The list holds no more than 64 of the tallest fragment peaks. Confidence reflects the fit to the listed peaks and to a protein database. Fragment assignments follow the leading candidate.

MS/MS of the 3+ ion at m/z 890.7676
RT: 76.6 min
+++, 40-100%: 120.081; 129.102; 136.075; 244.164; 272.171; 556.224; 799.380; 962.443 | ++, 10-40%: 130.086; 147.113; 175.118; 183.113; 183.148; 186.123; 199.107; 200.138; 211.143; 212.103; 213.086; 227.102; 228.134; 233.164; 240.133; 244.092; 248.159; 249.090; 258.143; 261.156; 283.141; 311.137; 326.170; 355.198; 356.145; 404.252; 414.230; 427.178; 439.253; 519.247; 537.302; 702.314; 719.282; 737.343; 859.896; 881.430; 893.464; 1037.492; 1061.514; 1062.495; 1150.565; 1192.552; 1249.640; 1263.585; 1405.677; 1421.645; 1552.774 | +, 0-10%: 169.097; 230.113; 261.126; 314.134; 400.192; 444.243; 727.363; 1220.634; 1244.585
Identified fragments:
147.113  y1 +K
244.164  y2 +P
444.243  y4 +AE
799.380  y7 +PEE
400.192  y7^2
962.443  y8 +Y
1061.514  y9 +V
1192.552  y10 +M
1263.585  y11 +A
1421.645  y13 +GT
414.230  b4
727.363  b7 +PN[+0.9840]T
1037.492  b9 +YF
519.247  b9^2
1150.565  b10 +I
1249.640  b11 +V
129.102  y1-18
130.086  y1-17
355.198  y3-18
199.107  b4-17^2
186.123  internal GK
212.103  internal GTA-18
213.086  internal DP
227.102  internal PE
230.113  internal GTA
233.164  internal FI-28
240.133  internal VGT-18
258.143  internal VGT
261.156  internal FI
283.141  internal YF-28
311.137  internal YF
314.134  internal PN[+0.9840]T
356.145  internal PEE
427.178  internal PEEA
556.224  internal PEEAE
737.343  internal PN[+0.9840]TYFI
120.081  imm F
136.075  imm Y
ID: LGKDPN[+0.9840]TYFIVGTAMVYPEEAEPK
Match confidence: probable, 95%
Chemical formula: C122H184N26O39S
Theoretical neutral mass: 2669.2935 Da
Precursor mass error: -4.7 ppm
Source protein: DNA damage-binding protein 1 (Ddb1, Q3U1J4)
Order taken from the database: L1-D4, P5-T7, Y8-F9, G12-T13, P18-E20, A21-E22

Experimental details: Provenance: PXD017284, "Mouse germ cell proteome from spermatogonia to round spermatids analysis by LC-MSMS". The sample originates from Mus musculus. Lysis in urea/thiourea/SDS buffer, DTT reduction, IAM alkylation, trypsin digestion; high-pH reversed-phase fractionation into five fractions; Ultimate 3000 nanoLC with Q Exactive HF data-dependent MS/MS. Sample conditions: material: male germ cells; fraction: fraction 2. Enzyme used for proteolysis: trypsin. Acquisition: HCD on Q Exactive HF.